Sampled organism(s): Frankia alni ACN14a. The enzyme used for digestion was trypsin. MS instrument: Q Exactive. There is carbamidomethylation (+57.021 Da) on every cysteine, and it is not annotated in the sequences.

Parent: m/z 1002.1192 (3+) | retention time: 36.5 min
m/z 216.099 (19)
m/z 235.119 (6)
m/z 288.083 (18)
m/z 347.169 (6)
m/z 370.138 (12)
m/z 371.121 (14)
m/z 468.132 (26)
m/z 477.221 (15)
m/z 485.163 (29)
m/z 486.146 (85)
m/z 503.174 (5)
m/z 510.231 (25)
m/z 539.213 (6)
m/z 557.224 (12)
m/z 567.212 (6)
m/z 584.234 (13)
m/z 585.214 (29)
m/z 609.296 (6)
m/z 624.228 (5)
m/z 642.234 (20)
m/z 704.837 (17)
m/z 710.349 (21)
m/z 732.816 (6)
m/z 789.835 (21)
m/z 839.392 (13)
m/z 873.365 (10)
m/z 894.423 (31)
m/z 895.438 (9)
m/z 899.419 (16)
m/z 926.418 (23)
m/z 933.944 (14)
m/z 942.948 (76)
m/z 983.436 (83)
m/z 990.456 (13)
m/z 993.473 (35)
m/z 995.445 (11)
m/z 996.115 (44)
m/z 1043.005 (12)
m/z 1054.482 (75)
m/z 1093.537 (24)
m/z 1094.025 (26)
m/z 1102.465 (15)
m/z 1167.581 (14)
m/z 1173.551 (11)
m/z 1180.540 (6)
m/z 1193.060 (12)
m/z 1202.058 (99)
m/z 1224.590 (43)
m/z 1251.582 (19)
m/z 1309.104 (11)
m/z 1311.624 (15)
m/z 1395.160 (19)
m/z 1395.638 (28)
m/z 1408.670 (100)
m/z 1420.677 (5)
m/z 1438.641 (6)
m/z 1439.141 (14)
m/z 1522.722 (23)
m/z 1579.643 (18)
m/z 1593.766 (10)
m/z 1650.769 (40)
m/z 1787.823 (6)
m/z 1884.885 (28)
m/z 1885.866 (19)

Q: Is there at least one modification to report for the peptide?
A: The answer is no.

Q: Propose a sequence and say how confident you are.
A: {"QSGDDVGCTVTPHGANPSGLAGSETVYGDR": "very strong"}

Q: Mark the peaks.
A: y3 at 347.169 | y4 at 510.231 | y5 at 609.296 | y6 at 710.349 | y7 at 839.392 | y8 at 926.418 | y9 at 983.436 | y10 at 1054.482 | y11 at 1167.581 | y12 at 1224.590 | y13 at 1311.624 | y14 at 1408.670 | y14 2+ at 704.837 | y15 at 1522.722 | y16 at 1593.766 | y17 at 1650.769 | y18 at 1787.823 | y18 2+ at 894.423 | y19 at 1884.885 | y19 2+ at 942.948 | y20 2+ at 993.473 | y21 2+ at 1043.005 | y22 2+ at 1093.537 | y23 2+ at 1173.551 | y24 2+ at 1202.058 | y25 2+ at 1251.582 | y26 2+ at 1309.104 | y29 2+ at 1438.641 | b2 at 216.099 | b5 at 503.174 | y19-H2O 2+ at 933.944 | y24-H2O 2+ at 1193.060 | b4-H2O at 370.138 | b4-NH3 at 371.121 | b5-H2O at 485.163 | b5-NH3 at 486.146 | b6-H2O at 584.234 | b6-NH3 at 585.214 | b7-NH3 at 642.234 | b11-H2O at 1102.465 | b15-H2O 2+ at 732.816 | b16-NH3 at 1579.643 | b16-H2O 2+ at 789.835 | p-H2O 3+ at 996.115 | int PH at 235.119 | int GDD at 288.083 | int PHGAN at 477.221 | y29 2+ M+1 at 1439.141

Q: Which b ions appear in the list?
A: b2 and b5.

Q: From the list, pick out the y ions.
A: y3, y4, y5, y6, y7, y8, y9, y10, y11, y12, y13, y14, y15, y16, y17, y18, y19, y20, y21, y22, y23, y24, y25, y26 and y29.

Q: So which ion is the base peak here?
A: Peak at m/z 1408.670, assigned y14: the last 14 residues (PSGLAGSETVYGDR), charge 1+.

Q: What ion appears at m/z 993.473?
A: What appears at m/z 993.473 is y20 2+, namely the last 20 residues (TPHGANPSGLAGSETVYGDR), charge 2+.